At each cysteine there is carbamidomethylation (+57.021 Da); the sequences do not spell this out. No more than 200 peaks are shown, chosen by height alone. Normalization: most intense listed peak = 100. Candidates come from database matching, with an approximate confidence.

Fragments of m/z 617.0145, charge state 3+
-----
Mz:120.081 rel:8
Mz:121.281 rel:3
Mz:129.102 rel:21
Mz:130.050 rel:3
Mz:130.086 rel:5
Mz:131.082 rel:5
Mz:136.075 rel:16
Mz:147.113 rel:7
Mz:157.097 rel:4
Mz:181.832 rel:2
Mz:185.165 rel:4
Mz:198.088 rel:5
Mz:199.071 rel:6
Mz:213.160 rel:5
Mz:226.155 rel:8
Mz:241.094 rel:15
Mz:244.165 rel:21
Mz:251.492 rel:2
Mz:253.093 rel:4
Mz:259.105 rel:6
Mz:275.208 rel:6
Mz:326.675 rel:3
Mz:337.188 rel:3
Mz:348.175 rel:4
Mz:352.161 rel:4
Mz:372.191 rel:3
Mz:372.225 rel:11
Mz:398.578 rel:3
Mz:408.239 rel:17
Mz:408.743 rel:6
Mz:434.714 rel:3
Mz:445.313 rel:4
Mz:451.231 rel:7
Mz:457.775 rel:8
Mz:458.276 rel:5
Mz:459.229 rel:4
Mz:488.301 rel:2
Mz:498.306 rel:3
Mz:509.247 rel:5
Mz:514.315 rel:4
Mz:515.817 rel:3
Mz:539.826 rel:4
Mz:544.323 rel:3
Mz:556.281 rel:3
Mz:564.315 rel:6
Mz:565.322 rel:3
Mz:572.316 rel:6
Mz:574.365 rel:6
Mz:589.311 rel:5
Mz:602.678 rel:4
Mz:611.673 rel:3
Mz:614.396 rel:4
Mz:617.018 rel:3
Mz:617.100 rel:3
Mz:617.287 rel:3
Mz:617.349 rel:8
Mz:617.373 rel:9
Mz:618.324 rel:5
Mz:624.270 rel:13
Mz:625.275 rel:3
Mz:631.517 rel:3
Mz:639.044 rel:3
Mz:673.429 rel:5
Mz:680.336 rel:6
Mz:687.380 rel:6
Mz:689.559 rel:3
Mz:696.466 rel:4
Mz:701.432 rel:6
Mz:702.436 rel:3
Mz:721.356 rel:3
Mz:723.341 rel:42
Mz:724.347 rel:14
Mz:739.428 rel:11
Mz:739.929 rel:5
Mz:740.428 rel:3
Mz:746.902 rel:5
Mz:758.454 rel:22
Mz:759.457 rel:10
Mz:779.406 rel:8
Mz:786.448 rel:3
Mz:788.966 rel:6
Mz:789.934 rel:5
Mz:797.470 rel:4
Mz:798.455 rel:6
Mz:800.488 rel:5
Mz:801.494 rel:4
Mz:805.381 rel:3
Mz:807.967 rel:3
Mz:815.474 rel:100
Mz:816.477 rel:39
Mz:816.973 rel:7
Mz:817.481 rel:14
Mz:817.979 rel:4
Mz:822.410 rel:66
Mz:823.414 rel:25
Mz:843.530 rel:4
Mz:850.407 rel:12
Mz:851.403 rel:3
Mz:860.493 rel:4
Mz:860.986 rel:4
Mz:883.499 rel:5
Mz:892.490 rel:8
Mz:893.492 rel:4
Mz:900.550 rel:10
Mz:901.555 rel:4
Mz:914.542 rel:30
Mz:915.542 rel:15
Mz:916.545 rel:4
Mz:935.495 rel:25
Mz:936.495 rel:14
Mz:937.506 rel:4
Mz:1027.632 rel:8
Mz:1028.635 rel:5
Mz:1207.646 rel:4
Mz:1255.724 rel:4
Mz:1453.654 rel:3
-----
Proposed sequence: (+43.01)-SQIHDVVLVGGSTRIPK
Estimated confidence: 90%
Competing matches: none
Mods: carbamylation on the N-terminus
Molecular formula: C80H137N25O25
Monoisotopic mass: 1848.0217 Da
Error: -0.0 ppm
Matched intensity: 68%
Cleavages seen: 14 of 16
Neutral mass: 1848.022 Da
Residues the ladder does not order: S1-Q2, T13-R14
Fragment assignments: y8 at 815.474, b7 at 822.410, b6 at 723.341, y8 M+1 at 816.477, y9 at 914.542, b8 at 935.495, b7 M+1 at 823.414, y7 at 758.454, y1-H2O at 129.102, y2 at 244.165, y8^2 at 408.239, y9 M+1 at 915.542, b2-H2O at 241.094, b8 M+1 at 936.495, b6 M+1 at 724.347, y8 M+2 at 817.481, b5 at 624.270, y14^2 at 739.428, y7 M+1 at 759.457, y2-H2O at 226.155, y9^2 at 457.775, y10 at 1027.632, y1 at 147.113, internal HDVV at 451.231, y6 at 701.432, y8-NH3 at 798.455, b2 at 259.105, y8^2 M+1 at 408.743, y10 M+1 at 1028.635, y1-NH3 at 130.086, b4 at 509.247, y14^2 M+1 at 739.929, b14^2 at 746.902, internal VL at 213.160, internal STRI at 458.276, y5 at 614.396, y10^2 at 514.315, y8-H2O at 797.470, internal HDV at 352.161, internal VG at 157.097, b8 M+2 at 937.506, internal VL-CO at 185.165, internal HD at 253.093, y9 M+2 at 916.545, b5 M+1 at 625.275, b7-NH3 at 805.381, b3 at 372.191, y6 M+1 at 702.436, y14^2 M+2 at 740.428, prec^3 at 617.018

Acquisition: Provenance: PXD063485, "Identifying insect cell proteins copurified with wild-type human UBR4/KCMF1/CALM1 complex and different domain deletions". Sample origin: Trichoplusia ni. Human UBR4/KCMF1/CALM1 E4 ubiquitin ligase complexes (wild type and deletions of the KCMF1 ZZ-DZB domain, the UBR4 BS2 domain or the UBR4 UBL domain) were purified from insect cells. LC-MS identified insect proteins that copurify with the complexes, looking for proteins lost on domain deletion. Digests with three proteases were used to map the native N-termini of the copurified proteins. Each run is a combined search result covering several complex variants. Sample details: strain: High Five cells; material: purified recombinant human UBR4/KCMF1/CALM1 complex with copurified insect proteins; extract: HisTrap affinity and size-exclusion purification. Digestion enzyme: trypsin. For these measurements the instrument was Orbitrap Exploris 480 and fragmentation was done by HCD.